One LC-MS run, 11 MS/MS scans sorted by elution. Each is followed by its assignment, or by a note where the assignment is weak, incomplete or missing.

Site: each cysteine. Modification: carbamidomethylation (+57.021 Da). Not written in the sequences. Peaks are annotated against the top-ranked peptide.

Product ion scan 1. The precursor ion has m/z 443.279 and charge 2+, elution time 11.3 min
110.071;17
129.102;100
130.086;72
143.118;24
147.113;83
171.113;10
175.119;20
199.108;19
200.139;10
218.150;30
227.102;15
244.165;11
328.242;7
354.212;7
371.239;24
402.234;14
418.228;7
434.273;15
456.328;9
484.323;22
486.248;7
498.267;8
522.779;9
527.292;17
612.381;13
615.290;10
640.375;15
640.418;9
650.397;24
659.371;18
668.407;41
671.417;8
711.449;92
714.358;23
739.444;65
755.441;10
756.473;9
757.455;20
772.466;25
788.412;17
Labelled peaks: y1 147.113 | y2 218.150 | y4 402.234 | y6 671.417 | y7 772.466 | b3 371.239 | b4 484.323 | b6 668.407 | b7 739.444 | y1-H2O 129.102 | y1-NH3 130.086 | y2-H2O 200.139 | y7-NH3 755.441 | b3-NH3 354.212 | b6-H2O 650.397 | a4 456.328 | a7 711.449 | p-H2O 2+ 434.273
Interpretation: LTRIPSAK (confidence 0.99)
Modifications: none
Intensity explained: 68%
From protein: Astrocytic phosphoprotein PEA-15 (PEA15, Q15121)
Order not shown by the fragments: P5-S6

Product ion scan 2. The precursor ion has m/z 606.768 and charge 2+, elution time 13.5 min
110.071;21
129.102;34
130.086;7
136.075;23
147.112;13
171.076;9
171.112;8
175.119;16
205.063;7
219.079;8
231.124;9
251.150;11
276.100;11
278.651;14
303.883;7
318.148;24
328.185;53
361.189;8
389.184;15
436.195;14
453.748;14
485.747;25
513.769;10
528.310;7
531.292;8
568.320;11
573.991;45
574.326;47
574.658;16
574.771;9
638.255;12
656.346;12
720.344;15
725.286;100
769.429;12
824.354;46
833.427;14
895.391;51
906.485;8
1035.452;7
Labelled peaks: y1 175.119 | y3 436.195 | y5 638.255 | y6 725.286 | y7 824.354 | y8 895.391 | b2 171.112 | b3 318.148 | b4 389.184 | y10-CH4SO 1035.452 | a4 361.189 | p-CH4SO 2+ 574.771 | internal-GM[+15.9949]A 276.100
Interpretation: LGM[+15.9949]AVSSDTCR (confidence 0.99)
Modifications: oxidation on M3
Intensity explained: 41%
From protein: COMM domain-containing protein 6 (COMMD6, Q7Z4G1)
Order not shown by the fragments: L1-G2, S7-D8, T9-C10

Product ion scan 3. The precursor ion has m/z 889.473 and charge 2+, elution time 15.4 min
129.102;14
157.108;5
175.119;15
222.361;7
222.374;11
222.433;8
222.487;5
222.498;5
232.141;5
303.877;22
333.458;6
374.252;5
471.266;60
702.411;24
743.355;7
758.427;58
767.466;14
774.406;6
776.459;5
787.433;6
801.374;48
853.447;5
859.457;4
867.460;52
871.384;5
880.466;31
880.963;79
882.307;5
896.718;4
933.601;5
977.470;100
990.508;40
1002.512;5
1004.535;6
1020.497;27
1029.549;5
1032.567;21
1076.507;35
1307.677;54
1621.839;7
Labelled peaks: y1 175.119 | y10 1004.535 | y13 1307.677 | y16 1621.839 | b4 471.266 | b7 774.406 | y1-H2O 157.108 | b8-H2O 853.447 | p-H2O 2+ 880.466 | p-NH3 2+ 880.963
Interpretation: RKADTTTPTTSAITASR (confidence 0.90)
Modifications: none
Intensity explained: 33%
From protein: Bromodomain-containing protein 3 (BRD3, Q15059)
Order not shown by the fragments: K2-D4, P8-S16

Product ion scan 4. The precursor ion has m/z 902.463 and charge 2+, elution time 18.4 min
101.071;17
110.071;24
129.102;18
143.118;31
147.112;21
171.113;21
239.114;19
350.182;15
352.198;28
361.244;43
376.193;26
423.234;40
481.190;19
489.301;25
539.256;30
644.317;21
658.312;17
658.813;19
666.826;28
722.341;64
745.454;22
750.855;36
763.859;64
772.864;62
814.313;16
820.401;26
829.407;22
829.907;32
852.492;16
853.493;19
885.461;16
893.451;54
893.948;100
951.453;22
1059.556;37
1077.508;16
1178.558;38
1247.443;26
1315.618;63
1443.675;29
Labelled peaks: y1 147.112 | y3 361.244 | y4 489.301 | b8 1077.508 | b8 2+ 539.256 | b9 1178.558 | b10 1315.618 | b10 2+ 658.312 | b11 1443.675 | b11 2+ 722.341 | b12 2+ 772.864 | b13 2+ 829.407 | y1-H2O 129.102 | b12-H2O 2+ 763.859 | b13-H2O 2+ 820.401 | p-H2O 2+ 893.451 | p-NH3 2+ 893.948 | internal-TH 239.114 | immonium Q 101.071 | immonium H 110.071 | b10 2+ isotope 658.813 | b13 2+ isotope 829.907
Interpretation: ILQCYRENTHQTLK (confidence 0.90)
Modifications: only the fixed ones
Intensity explained: 65%
From protein: MICOS complex subunit MIC19 (CHCHD3, Q9NX63)
Order not shown by the fragments: I1-N8

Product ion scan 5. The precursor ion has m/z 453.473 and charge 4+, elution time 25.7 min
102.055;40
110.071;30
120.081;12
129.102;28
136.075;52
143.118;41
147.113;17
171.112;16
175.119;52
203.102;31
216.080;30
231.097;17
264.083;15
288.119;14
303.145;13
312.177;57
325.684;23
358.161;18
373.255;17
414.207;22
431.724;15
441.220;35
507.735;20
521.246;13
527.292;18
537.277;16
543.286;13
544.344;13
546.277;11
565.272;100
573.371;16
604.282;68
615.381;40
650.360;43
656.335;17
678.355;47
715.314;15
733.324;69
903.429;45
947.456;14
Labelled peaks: y1 175.119 | y2 312.177 | y3 441.220 | y4 604.282 | y5 733.324 | y7 903.429 | b5 565.272 | b6 678.355 | y5-H2O 715.314 | y5-H2O 2+ 358.161 | y8-H2O 2+ 507.735 | b2-NH3 303.145 | b9-H2O 947.456 | a5 537.277 | a6 650.360 | internal-GL-CO 143.118 | internal-GL 171.112 | internal-TE-CO 203.102 | internal-TE 231.097 | internal-TEG 288.119 | immonium E 102.055 | immonium H 110.071 | immonium Y 136.075
Interpretation: YRSTGLTEGLEYEHR (confidence 0.99)
Modifications: none
Intensity explained: 73%
From protein: Titin (TTN, Q8WZ42)
Order not shown by the fragments: Y1-G5, T7-E8, G9-L10

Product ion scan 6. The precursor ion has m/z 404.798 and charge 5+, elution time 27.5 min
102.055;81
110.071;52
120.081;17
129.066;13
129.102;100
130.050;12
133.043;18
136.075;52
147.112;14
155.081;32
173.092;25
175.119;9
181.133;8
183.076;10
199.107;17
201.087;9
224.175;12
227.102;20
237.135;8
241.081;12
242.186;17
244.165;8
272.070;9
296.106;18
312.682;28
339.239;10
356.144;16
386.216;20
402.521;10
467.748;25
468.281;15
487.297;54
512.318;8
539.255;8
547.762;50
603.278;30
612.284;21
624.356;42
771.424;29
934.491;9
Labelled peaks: y1 147.112 | y2 244.165 | y4 487.297 | y5 624.356 | y5 2+ 312.682 | y6 771.424 | y6 2+ 386.216 | y7 934.491 | y7 2+ 467.748 | y8 2+ 547.762 | y9 2+ 612.284 | b2 242.186 | b3 339.239 | b4 468.281 | y1-H2O 129.102 | y8-NH3 2+ 539.255 | y9-H2O 2+ 603.278 | b2-H2O 224.175 | internal-EA-CO 173.092 | internal-EA-H2O 183.076 | internal-PE-CO 199.107 | internal-EA 201.087 | internal-PE 227.102 | internal-PEE 356.144 | immonium E 102.055 | immonium H 110.071 | immonium F 120.081 | immonium C(cam) 133.043 | immonium Y 136.075
Interpretation: KLPEEEAECYFHSRPK (confidence 0.99)
Modifications: only the fixed ones
Intensity explained: 85%
From protein: Pyridoxine-5'-phosphate oxidase (PNPO, Q9NVS9)
Order not shown by the fragments: K1-L2, E5-A7, S13-R14

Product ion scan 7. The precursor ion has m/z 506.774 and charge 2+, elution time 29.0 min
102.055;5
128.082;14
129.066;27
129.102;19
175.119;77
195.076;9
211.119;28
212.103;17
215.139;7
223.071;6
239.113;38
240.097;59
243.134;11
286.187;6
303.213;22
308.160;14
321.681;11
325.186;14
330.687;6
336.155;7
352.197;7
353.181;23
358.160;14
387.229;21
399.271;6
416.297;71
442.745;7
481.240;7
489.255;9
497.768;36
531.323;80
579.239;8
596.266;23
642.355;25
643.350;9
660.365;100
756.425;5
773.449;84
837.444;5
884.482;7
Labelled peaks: y3 416.297 | y4 531.323 | y5 660.365 | y5 2+ 330.687 | y6 773.449 | y6 2+ 387.229 | b2 240.097 | b3 353.181 | y1-H2O 129.102 | y3-NH3 399.271 | y5-H2O 642.355 | y5-H2O 2+ 321.681 | y6-NH3 756.425 | y7-NH3 884.482 | y7-NH3 2+ 442.745 | b2-NH3 223.071 | b3-NH3 336.155 | b5-H2O 579.239 | a2 212.103 | a3 325.186 | p-H2O 2+ 497.768 | internal-LE-CO 215.139 | internal-LE 243.134 | internal-LED 358.160 | immonium E 102.055
Interpretation: [-17.0265]-QQLEDRLK (confidence 0.45); [-17.0265]-QQLDELRK (confidence 0.20); [-17.0265]-QQLDERLK (confidence 0.05)

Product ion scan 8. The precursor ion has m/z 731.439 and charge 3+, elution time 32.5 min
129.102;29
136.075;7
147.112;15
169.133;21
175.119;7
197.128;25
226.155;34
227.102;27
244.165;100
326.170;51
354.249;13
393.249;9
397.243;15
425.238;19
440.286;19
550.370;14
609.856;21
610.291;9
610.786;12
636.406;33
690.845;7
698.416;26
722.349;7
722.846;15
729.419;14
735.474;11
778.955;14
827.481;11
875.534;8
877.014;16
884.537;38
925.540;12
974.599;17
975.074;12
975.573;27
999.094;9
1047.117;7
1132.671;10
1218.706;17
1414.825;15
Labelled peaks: y1 147.112 | y2 244.165 | y4 440.286 | y6 636.406 | y7 735.474 | y11 1218.706 | y11 2+ 609.856 | y13 1414.825 | y16 2+ 884.537 | y19 2+ 1047.117 | y19 3+ 698.416 | b2 197.128 | b3 326.170 | b4 425.238 | b8 875.534 | b9 974.599 | b13 2+ 729.419 | b14 2+ 778.955 | b15 2+ 827.481 | b16 2+ 877.014 | b17 2+ 925.540 | b18 2+ 975.074 | y1-H2O 129.102 | y2-H2O 226.155 | a2 169.133 | a4 397.243 | internal-PE 227.102 | internal-PKK 354.249 | internal-VPVP 393.249 | internal-PKKPV 550.370 | b18 2+ isotope 975.573
Interpretation: VPEVPKKPVPEEKVPVPVPK (confidence 0.99)
Modifications: none
Intensity explained: 89%
From protein: Titin (TTN, Q8WZ42)
Order not shown by the fragments: P5-K7, P10-K13

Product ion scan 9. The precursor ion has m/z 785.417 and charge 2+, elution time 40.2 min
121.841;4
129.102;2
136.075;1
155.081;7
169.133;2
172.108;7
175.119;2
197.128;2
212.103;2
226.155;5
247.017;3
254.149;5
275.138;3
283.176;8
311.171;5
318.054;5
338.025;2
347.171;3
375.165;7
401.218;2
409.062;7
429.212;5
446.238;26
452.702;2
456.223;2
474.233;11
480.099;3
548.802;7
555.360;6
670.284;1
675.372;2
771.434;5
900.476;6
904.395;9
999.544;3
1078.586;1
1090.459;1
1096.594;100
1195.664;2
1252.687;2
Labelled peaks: y1 175.119 | y5 555.360 | y7 771.434 | y8 900.476 | y9 999.544 | y10 1096.594 | y10 2+ 548.802 | y11 1195.664 | y12 1252.687 | y13 2+ 675.372 | b4 375.165 | b5 474.233 | y10-H2O 1078.586 | b5-H2O 456.223 | a4 347.171 | a5 446.238 | internal-GP 155.081 | internal-VP-CO 169.133 | internal-VP 197.128 | internal-GPG 212.103 | internal-PGV 254.149 | internal-GPGV 311.171 | immonium Y 136.075
Interpretation: YGPGVPVESEPIVAR (confidence 0.99)
Modifications: none
Intensity explained: 75%
From protein: Titin (TTN, Q8WZ42)
Order not shown by the fragments: Y1-G2, S9-E10, P11-A14

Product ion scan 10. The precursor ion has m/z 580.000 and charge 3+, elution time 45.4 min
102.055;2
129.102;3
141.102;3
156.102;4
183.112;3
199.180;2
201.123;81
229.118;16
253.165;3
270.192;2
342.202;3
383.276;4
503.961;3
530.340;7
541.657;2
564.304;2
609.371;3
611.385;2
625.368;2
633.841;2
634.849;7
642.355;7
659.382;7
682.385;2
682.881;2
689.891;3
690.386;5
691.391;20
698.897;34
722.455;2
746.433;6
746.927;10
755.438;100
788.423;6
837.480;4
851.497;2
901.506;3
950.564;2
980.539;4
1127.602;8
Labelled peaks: y4 530.340 | y5 659.382 | y6 788.423 | y7 901.506 | y9 1127.602 | y9 2+ 564.304 | y10 2+ 642.355 | y11 2+ 698.897 | y12 2+ 755.438 | y12 3+ 503.961 | y13 3+ 541.657 | b2 229.118 | b3 342.202 | b5 611.385 | b7 837.480 | b8 950.564 | y1-H2O 129.102 | y10-NH3 2+ 633.841 | y11-H2O 2+ 689.891 | y11-NH3 2+ 690.386 | y12-H2O 2+ 746.433 | y12-NH3 2+ 746.927 | a2 201.123 | internal-LR 270.192 | internal-LLR 383.276 | immonium E 102.055
Interpretation: DILLRPELEELRNK (confidence 0.99)
Modifications: none
Intensity explained: 84%
From protein: NADH-cytochrome b5 reductase 3 (CYB5R3, P00387)
Order not shown by the fragments: P6-E7, L11-K14

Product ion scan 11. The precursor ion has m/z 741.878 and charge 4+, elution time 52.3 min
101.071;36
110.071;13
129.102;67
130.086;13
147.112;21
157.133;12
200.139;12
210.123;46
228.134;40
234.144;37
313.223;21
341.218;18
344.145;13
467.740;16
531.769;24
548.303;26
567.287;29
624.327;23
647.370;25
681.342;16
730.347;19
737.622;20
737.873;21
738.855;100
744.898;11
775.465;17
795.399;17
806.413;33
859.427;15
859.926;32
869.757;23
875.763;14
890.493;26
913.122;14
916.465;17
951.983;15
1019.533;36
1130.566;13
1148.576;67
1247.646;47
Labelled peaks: y1 147.112 | y7 916.465 | y10 1247.646 | y10 2+ 624.327 | y13 2+ 738.855 | y17 2+ 951.983 | y1-H2O 129.102 | y1-NH3 130.086 | y13-NH3 2+ 730.347 | b22-H2O 2+ 1148.576 | p-NH3 4+ 737.622 | immonium H 110.071 | p-NH3 4+ isotope 737.873
Interpretation: ADIWSFGITAIELATGAAPYHKYPPM[+15.9949]K (confidence 0.60)

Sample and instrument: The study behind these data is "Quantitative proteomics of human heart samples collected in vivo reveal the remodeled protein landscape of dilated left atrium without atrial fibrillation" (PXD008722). Material from Homo sapiens was analysed. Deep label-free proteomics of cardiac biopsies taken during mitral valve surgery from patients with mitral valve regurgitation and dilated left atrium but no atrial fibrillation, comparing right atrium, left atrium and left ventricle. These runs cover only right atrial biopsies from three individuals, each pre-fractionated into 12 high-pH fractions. Sample conditions: material: right atrium biopsy; clinical group: mitral valve regurgitation; fraction: 3. Proteolysis was carried out with trypsin. How were the spectra acquired? On Q Exactive, using HCD.